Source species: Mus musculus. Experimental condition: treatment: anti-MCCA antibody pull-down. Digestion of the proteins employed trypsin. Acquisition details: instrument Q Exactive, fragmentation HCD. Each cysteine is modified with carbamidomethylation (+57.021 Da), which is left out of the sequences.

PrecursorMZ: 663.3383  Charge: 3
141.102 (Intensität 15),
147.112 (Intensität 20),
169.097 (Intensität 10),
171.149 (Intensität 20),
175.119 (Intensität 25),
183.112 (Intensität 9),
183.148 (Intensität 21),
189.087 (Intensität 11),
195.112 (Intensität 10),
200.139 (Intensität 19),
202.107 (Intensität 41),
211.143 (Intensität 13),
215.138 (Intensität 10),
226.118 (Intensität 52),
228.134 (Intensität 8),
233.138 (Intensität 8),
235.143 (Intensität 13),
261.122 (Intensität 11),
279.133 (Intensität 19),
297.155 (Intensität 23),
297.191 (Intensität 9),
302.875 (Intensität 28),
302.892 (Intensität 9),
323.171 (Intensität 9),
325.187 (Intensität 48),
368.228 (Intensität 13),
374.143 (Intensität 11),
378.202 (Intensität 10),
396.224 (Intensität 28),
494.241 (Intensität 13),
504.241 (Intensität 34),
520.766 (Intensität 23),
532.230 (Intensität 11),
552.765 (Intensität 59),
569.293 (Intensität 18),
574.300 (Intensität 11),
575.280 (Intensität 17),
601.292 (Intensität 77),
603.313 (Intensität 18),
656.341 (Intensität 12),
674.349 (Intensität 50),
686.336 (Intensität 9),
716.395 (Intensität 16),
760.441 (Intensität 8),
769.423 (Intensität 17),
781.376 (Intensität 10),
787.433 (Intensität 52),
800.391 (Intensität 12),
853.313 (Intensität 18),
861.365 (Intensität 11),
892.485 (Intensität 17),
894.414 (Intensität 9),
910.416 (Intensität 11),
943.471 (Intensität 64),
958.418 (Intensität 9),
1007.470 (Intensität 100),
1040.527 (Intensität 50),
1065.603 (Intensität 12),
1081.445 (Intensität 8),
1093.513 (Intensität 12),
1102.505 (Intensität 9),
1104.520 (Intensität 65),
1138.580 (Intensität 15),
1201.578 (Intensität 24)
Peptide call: not identified
Measured neutral mass: 1986.993 Da